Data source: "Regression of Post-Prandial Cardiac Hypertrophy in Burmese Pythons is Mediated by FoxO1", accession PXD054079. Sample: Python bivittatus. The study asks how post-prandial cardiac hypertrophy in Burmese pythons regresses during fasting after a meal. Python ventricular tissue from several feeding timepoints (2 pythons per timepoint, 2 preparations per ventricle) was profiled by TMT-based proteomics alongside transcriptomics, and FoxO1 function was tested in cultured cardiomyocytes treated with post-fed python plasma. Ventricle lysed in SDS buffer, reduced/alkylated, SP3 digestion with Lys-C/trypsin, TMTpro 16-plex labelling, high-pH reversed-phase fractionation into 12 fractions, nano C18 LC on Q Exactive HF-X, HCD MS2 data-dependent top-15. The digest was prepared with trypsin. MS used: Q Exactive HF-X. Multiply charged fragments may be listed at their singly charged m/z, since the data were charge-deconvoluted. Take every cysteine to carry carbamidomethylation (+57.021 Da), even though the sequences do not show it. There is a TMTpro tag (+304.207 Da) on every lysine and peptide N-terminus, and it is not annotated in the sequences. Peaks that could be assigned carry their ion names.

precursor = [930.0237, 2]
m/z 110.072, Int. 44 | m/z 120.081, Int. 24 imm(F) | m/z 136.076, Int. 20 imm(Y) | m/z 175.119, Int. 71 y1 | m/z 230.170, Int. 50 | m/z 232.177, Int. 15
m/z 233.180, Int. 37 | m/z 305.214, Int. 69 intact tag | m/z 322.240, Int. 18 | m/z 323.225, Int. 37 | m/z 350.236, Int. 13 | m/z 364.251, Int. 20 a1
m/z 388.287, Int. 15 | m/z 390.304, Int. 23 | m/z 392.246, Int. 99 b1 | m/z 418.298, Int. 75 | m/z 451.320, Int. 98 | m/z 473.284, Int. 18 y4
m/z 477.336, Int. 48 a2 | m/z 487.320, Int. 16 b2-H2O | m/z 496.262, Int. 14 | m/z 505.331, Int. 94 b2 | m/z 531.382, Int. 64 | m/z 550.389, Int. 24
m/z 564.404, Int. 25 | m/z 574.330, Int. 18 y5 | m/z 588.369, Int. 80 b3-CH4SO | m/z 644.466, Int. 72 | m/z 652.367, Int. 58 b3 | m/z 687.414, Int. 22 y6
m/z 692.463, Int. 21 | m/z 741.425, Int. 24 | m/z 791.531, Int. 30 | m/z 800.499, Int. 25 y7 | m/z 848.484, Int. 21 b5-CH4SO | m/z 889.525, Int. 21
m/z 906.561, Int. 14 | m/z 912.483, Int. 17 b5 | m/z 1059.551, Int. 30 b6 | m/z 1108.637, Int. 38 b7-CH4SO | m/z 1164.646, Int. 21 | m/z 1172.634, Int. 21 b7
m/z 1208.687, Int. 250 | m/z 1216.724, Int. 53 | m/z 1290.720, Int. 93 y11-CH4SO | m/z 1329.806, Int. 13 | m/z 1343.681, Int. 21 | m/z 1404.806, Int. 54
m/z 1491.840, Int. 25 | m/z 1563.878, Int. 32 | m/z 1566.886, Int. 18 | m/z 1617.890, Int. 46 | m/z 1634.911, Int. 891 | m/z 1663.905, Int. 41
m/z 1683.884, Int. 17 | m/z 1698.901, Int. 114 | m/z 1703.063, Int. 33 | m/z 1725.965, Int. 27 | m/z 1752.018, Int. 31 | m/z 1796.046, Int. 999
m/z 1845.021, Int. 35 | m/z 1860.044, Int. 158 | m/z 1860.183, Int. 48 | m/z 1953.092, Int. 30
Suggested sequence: SLM[Oxidation]PYFLLTQAVR
Posterior probability: 90%
Lower-ranked matches: none close
Modified residues: oxidation on M3; Chemical formula: C80[13C]7H140N18[15N]2O22S; Calculated mass: 1858.0347 Da; Precursor mass error: -1.0 ppm; Backbone bonds with an ion: 9 of 12; Observed mass: 1858.033 Da